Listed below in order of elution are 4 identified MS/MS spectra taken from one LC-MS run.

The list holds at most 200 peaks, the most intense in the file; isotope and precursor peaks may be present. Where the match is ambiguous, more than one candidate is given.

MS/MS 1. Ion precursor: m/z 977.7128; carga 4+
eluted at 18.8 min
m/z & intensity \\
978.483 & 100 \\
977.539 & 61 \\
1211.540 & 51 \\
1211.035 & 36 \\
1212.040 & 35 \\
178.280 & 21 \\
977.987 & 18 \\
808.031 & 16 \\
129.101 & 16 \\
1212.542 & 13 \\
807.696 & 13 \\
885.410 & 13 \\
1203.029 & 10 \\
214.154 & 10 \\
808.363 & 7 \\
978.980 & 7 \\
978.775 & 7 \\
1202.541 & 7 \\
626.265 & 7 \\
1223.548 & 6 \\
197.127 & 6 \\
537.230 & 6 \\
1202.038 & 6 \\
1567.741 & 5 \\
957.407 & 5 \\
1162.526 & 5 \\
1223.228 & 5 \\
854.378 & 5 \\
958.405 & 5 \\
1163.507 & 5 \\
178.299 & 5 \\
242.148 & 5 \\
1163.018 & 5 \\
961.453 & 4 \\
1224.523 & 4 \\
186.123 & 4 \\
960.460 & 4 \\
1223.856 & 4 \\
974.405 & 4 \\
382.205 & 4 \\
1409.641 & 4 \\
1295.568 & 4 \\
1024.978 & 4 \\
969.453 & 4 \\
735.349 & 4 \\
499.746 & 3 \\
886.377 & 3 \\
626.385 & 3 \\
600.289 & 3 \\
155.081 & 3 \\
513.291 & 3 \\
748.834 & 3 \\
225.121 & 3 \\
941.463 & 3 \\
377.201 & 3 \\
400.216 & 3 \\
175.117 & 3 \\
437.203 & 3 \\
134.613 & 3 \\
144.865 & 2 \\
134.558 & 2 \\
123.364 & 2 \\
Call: QLTESSEEAKEAAIPGLNEDEVASGKTEQESLC[+57.0215]TEK [90%]
PTMs: carbamidomethylation on C33
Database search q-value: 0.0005
Taxon: Mus musculus
Fragment assignments: {"377.201": "y3", "537.230": "y4", "1224.523": "y10", "1409.641": "y12", "748.834": "y13++", "1567.741": "y14", "1162.526": "y21++", "1211.035": "y22++", "807.696": "y22+++", "242.148": "b2", "129.101": "y1-H2O", "1202.038": "y22-H2O++", "225.121": "b2-NH3", "886.377": "b8-H2O", "957.407": "b9-H2O", "735.349": "b14-H2O++", "214.154": "a2", "155.081": "int PG", "186.123": "int GK", "382.205": "int PGLN", "400.216": "int AKEA", "808.031": "y22+++ iso1", "808.363": "y22+++ iso2", "958.405": "b9-H2O iso1", "1163.018": "y21++ iso1", "1202.541": "y22-H2O++ iso1", "1211.540": "y22++ iso1", "1212.040": "y22++ iso2", "1212.542": "y22++ iso3"}

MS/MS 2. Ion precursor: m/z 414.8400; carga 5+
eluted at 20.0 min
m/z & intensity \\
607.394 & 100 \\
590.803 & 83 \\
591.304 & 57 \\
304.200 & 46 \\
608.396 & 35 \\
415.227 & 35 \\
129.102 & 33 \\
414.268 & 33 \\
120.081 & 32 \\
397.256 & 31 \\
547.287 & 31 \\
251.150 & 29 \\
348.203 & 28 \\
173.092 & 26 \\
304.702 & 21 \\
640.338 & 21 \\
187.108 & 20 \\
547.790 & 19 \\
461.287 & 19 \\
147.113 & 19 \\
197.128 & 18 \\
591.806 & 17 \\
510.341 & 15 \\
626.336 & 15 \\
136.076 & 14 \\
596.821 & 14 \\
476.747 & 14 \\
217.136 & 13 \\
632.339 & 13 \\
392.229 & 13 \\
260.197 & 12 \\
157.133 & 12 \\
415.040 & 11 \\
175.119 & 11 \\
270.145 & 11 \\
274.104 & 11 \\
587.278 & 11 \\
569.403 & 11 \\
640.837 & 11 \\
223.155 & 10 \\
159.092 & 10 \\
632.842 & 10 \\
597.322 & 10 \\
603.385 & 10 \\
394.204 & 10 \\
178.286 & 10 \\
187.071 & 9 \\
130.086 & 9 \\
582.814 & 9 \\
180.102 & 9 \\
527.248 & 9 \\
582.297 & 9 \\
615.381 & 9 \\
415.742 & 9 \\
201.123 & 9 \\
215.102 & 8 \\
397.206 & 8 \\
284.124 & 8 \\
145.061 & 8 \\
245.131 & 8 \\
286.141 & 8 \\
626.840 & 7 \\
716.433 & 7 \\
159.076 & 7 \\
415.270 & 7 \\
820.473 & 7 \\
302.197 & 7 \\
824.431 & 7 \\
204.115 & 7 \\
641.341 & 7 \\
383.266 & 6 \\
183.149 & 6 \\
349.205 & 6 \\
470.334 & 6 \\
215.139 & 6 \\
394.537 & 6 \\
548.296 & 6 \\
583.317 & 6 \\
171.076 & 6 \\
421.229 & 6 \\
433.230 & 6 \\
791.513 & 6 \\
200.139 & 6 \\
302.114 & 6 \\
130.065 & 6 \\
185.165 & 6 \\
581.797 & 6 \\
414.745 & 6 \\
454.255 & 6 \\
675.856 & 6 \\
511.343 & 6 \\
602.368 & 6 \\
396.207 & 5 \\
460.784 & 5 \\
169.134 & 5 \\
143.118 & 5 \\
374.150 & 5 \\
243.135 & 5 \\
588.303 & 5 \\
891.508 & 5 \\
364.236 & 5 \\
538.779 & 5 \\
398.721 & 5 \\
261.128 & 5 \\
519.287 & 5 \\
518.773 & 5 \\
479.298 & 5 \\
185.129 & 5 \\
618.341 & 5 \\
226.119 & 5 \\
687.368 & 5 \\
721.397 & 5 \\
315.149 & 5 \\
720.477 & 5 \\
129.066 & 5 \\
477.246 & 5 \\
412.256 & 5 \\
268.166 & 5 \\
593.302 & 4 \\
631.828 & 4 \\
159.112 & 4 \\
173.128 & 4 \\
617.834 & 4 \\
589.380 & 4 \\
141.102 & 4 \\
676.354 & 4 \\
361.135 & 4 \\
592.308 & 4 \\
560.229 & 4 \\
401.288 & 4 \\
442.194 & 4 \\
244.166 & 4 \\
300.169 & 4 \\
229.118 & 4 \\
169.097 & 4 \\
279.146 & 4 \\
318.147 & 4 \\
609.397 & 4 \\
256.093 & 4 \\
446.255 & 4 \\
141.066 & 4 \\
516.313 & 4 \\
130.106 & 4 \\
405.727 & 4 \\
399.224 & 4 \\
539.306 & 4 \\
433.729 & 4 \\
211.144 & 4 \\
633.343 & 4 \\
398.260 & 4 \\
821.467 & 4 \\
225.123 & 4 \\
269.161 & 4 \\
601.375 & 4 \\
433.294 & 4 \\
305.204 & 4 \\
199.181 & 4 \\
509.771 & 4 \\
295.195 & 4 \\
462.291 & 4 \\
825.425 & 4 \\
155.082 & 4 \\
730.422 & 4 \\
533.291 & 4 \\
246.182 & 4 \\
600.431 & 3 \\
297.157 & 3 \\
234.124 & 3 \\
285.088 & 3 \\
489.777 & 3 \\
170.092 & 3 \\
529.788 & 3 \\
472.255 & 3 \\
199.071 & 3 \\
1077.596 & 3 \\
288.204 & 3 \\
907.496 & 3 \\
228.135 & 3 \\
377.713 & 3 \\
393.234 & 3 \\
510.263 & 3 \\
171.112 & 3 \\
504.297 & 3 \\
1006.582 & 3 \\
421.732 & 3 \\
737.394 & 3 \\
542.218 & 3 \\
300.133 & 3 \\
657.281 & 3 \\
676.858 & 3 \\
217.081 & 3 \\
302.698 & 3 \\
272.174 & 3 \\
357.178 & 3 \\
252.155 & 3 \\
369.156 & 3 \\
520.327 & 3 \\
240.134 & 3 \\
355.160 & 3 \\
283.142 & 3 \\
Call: SGESVKVHQLDVAIPLHLK [99%]
PTMs: none
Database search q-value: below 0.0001
Taxon: Mus musculus
Fragment assignments: {"147.113": "y1", "260.197": "y2", "397.256": "y3", "510.341": "y4", "607.394": "y5", "304.200": "y5++", "720.477": "y6", "791.513": "y7", "145.061": "b2", "274.104": "b3", "361.135": "b4", "588.303": "b6", "687.368": "b7", "824.431": "b8", "476.747": "b9++", "533.291": "b10++", "590.803": "b11++", "394.204": "b11+++", "640.338": "b12++", "675.856": "b13++", "129.102": "y1-H2O", "130.086": "y1-NH3", "256.093": "b3-H2O", "442.194": "b5-H2O", "286.141": "b6-NH3++", "581.797": "b11-H2O++", "631.828": "b12-NH3++", "348.203": "int PLH", "357.178": "int QLD", "364.236": "int LHL", "399.224": "int LDVA", "414.268": "int SVKV", "461.287": "int IPLH", "130.106": "y1-H2O iso1", "304.702": "y5++ iso1", "305.204": "y5++ iso2", "349.205": "int PLH iso1", "394.537": "b11+++ iso1", "398.260": "y3 iso1", "462.291": "int IPLH iso1", "477.246": "b9++ iso1", "511.343": "y4 iso1", "591.304": "b11++ iso1", "591.806": "b11++ iso2", "592.308": "b11++ iso3", "608.396": "y5 iso1", "609.397": "y5 iso2", "640.837": "b12++ iso1", "641.341": "b12++ iso2", "676.354": "b13++ iso1", "676.858": "b13++ iso2"}

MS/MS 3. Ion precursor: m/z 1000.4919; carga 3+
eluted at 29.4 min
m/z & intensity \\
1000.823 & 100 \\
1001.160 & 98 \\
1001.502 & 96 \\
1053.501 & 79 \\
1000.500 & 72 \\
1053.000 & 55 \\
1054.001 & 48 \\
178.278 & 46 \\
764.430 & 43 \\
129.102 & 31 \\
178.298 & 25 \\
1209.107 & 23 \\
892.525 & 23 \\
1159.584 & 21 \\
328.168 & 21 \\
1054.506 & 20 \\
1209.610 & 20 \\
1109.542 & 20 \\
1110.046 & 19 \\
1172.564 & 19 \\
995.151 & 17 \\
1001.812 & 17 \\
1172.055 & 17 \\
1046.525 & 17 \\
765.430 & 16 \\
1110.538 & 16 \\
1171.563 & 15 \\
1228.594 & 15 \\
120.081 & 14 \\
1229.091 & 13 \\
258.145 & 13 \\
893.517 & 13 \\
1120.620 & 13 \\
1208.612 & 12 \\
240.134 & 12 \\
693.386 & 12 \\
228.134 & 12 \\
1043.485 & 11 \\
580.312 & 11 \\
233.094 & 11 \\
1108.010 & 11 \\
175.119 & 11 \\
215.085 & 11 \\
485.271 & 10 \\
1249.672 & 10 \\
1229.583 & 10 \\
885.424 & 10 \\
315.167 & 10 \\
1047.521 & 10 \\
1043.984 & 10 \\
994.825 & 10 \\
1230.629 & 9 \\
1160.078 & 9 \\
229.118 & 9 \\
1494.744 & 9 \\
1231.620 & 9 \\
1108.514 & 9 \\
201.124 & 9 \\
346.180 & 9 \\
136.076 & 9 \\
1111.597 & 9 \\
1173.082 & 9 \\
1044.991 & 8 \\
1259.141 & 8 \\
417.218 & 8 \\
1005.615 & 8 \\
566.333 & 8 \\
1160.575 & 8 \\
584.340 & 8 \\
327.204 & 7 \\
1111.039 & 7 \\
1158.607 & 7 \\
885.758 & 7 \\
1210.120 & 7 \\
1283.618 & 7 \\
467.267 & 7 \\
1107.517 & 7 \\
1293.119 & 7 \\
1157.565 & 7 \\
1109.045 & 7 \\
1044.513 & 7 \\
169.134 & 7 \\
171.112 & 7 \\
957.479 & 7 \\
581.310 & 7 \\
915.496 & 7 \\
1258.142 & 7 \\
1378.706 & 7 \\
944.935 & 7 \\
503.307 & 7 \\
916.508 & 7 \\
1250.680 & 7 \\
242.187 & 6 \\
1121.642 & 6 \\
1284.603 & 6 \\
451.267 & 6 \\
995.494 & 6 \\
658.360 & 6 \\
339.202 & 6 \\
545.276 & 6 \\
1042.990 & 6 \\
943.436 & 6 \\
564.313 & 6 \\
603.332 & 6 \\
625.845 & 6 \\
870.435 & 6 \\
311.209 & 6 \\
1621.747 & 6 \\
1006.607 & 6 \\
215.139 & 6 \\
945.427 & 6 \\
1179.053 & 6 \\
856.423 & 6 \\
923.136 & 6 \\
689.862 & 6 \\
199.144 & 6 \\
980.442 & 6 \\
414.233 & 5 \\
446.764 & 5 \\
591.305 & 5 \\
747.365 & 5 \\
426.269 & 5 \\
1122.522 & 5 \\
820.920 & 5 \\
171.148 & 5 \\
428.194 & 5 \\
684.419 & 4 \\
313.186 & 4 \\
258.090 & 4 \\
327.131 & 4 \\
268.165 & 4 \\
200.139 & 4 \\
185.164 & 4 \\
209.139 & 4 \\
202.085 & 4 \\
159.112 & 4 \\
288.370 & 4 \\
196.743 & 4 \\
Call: MTLAQLKEAEDEFDEEDIKAIEIYR [99%]
PTMs: none
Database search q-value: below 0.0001
Taxon: Mus musculus
Fragment assignments: {"175.119": "y1", "451.267": "y3", "580.312": "y4", "693.386": "y5", "764.430": "y6", "892.525": "y7", "446.764": "y7++", "1005.615": "y8", "503.307": "y8++", "1120.620": "y9", "1249.672": "y10", "1378.706": "y11", "689.862": "y11++", "747.365": "y12++", "820.920": "y13++", "885.424": "y14++", "1042.990": "y17++", "1107.517": "y18++", "1171.563": "y19++", "233.094": "b2", "346.180": "b3", "417.218": "b4", "545.276": "b5", "658.360": "b6", "915.496": "b8", "1621.747": "b14", "1283.618": "y21-NH3++", "215.085": "b2-H2O", "328.168": "b3-H2O", "994.825": "p-NH3+++", "313.186": "int LAQ", "414.233": "int TLAQ", "426.269": "int LAQL", "120.081": "Imm-F", "136.076": "Imm-Y", "581.310": "y4 iso1", "765.430": "y6 iso1", "916.508": "b8 iso1", "995.151": "p-NH3+++ iso1", "995.494": "p-NH3+++ iso2", "1043.485": "y17++ iso1", "1043.984": "y17++ iso2", "1108.010": "y18++ iso1", "1108.514": "y18++ iso2", "1172.055": "y19++ iso1", "1172.564": "y19++ iso2", "1250.680": "y10 iso1"}

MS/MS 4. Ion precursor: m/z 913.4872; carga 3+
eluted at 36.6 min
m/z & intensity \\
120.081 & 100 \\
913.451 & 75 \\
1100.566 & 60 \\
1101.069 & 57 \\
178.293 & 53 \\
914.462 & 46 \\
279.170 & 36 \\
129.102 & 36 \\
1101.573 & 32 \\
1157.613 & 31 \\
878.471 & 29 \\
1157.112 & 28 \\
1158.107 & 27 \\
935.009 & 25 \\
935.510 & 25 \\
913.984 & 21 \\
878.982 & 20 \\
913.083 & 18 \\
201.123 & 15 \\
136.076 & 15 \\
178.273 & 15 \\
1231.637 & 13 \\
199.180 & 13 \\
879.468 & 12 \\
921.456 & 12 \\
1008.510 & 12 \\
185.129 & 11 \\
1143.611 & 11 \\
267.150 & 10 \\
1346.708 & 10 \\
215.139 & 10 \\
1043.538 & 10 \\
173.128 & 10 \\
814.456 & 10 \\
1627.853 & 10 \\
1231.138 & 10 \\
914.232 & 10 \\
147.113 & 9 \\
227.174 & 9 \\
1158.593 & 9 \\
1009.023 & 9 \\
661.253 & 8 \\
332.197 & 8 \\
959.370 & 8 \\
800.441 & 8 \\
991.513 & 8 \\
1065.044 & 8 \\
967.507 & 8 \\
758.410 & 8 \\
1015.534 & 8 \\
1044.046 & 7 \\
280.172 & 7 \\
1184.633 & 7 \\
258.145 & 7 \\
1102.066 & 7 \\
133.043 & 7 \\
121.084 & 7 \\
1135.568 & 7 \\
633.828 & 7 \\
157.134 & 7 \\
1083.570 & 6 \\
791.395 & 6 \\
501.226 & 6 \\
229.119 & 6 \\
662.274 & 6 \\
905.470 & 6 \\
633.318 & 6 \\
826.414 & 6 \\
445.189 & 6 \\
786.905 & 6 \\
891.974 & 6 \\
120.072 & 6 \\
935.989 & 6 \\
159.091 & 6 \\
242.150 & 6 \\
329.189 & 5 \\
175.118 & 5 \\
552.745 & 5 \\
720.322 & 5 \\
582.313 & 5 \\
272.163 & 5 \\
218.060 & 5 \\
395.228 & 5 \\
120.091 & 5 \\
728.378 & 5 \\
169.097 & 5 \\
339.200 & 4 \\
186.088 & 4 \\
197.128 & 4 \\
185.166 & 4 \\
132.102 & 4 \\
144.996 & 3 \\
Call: LAFLSGQILHHEPAIQLC[+57.0215]GNLFFL [90%]
PTMs: carbamidomethylation on C18
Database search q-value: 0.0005
Taxon: Mus musculus
Fragment assignments: {"132.102": "y1", "279.170": "y2", "185.129": "b2", "332.197": "b3", "1346.708": "b12", "814.456": "b15++", "878.471": "b16++", "935.009": "b17++", "1043.538": "b19++", "1100.566": "b20++", "1157.112": "b21++", "157.134": "a2", "258.145": "int LSG", "445.189": "int LC[+57.0215]GN", "120.081": "Imm-F", "133.043": "Imm-C(cam)", "121.084": "Imm-F iso1", "280.172": "y2 iso1", "935.510": "b17++ iso1", "1044.046": "b19++ iso1", "1101.069": "b20++ iso1", "1101.573": "b20++ iso2", "1102.066": "b20++ iso3", "1157.613": "b21++ iso1", "1158.107": "b21++ iso2"}

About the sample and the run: The sample was obtained from Mus musculus. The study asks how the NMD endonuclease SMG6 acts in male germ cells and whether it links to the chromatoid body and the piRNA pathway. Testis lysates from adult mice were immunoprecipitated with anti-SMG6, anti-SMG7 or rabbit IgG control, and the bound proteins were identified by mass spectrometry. Experimental condition: material: chromatoid body from testis; genotype: Smg6 germ-cell conditional knockout (Ngn3-Cre); extract: DDX4 immunoprecipitation (chromatoid body isolation). Proteins were proteolysed with trypsin. Acquisition details: instrument LTQ Orbitrap Elite, fragmentation HCD.